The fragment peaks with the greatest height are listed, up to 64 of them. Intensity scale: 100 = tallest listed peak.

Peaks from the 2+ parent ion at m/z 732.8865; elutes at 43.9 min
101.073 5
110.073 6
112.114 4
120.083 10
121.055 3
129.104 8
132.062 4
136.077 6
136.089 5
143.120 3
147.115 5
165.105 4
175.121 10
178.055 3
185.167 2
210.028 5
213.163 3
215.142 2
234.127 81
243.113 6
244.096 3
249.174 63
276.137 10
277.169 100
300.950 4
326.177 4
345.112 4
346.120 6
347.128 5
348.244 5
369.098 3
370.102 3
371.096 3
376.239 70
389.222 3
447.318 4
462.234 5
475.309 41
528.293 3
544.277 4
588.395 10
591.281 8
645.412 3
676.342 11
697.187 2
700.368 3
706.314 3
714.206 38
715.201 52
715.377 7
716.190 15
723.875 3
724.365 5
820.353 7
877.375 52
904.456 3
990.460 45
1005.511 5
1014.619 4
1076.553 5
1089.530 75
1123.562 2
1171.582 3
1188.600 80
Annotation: 175.121 y1, 462.234 y4, 591.281 y5, 706.314 y6, 820.353 y7, 877.375 y8, 990.460 y9, 1089.530 y10, 1188.600 y11, 277.169 b2, 376.239 b3, 475.309 b4, 588.395 b5, 645.412 b6, 1171.582 y11-NH3, 544.277 b10-NH3 2+, 112.114 a1, 249.174 a2, 348.244 a3, 723.875 prec-H2O 2+, 724.365 prec-NH3 2+, 185.167 VL-CO internal, 213.163 VL internal, 110.073 imm(H)
Suggested sequence: [+26.0157]-IHVVLGNDETGER (75%)

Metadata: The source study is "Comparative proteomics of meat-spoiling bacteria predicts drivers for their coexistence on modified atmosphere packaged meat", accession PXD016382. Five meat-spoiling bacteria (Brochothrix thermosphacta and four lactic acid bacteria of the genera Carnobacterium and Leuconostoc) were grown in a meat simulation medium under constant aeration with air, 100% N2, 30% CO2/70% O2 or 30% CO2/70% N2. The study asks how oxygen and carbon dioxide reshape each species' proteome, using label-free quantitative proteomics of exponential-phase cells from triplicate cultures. Sample details: material: bacterial cells; medium: meat simulation medium; time: exponential growth phase. Digest: trypsin. Note that the data were acquired on Q Exactive HF-X with HCD fragmentation.